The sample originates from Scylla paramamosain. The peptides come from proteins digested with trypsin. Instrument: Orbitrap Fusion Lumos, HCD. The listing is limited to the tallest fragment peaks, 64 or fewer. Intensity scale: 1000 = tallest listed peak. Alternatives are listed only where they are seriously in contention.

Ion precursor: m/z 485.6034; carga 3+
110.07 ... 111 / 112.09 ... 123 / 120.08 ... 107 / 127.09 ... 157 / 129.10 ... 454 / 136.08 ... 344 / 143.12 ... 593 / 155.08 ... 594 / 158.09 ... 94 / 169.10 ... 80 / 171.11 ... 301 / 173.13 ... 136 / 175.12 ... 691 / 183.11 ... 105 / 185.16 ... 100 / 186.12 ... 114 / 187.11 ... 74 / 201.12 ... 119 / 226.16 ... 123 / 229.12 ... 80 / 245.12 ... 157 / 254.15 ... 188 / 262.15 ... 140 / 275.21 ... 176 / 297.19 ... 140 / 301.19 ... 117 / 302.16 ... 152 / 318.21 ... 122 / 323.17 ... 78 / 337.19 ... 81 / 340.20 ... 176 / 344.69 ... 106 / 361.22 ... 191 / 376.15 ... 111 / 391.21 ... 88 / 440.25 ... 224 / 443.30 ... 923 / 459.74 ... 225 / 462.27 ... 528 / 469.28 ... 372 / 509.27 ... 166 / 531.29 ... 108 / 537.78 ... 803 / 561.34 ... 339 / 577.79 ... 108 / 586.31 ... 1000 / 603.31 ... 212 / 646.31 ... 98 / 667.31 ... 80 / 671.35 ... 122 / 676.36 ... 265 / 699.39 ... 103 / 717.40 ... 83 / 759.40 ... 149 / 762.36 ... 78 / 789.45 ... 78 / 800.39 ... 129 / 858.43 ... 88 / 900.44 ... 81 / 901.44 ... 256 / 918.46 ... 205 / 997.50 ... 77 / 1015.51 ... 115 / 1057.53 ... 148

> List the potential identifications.
GLLPGVTEEEVRR (0.99)

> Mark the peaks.
imm(R-NH3) 112.09 | a2+ 143.12 | y1-NH3+ 158.09 | b2+ 171.11 | y1+ 175.12 | internal-PGV 254.15 | y5++ 344.69 | y10+++ 391.21 | y7++ 459.74 | y8++ 509.27 | y9++ 537.78 | y10-NH3++ 577.79 | y10++ 586.31 | y5-NH3+ 671.35 | y12++ 699.39 | y6-NH3+ 800.39 | y7-NH3+ 901.44 | y7+ 918.46 | y9-NH3+ 1057.53